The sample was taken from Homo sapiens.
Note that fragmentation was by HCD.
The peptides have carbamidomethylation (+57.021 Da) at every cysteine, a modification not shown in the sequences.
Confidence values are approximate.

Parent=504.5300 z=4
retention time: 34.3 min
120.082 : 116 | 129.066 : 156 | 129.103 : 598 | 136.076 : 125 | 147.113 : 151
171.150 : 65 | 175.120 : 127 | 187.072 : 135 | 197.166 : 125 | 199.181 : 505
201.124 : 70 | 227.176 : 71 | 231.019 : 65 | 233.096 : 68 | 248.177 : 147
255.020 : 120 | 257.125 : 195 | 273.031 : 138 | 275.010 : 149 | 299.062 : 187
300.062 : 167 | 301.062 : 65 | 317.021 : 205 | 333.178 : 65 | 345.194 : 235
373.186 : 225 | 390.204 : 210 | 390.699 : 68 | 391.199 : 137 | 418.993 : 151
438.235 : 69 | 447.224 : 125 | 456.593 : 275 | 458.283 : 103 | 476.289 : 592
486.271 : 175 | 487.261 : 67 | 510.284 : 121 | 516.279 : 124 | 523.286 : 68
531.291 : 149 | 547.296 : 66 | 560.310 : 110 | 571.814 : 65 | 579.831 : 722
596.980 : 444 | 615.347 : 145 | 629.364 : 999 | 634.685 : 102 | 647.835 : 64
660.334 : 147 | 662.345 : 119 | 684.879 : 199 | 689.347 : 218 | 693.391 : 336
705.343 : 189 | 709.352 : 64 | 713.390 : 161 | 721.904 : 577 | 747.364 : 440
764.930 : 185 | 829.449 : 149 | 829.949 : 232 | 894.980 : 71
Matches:
1. IIMENGKVVGVKSEGEVAR	very strong
PTMs: none
Elemental formula: C86H151N25O28S
Monoisotopic mass: 2014.0881 Da
Source protein: Rab GDP dissociation inhibitor alpha (GDI1, P31150)
Residues: 258-276
Measured neutral mass: 2014.091 Da
Fragment assignments: y1 = 175.12 | a2 = 199.18 | b2 = 227.18 | y8(2+) = 438.24 | b4 = 487.26 | y15(3+) = 510.28 | y10(2+) = 516.28 | y5 = 531.29 | y17(3+) = 596.98 | y12(2+) = 615.35 | y18(3+) = 634.69 | y6 = 660.33 | y7 = 747.36 | y15(2+) = 764.93 | y16(2+) = 829.45 | y16(2+) 13C = 829.95 | y17(2+) = 894.98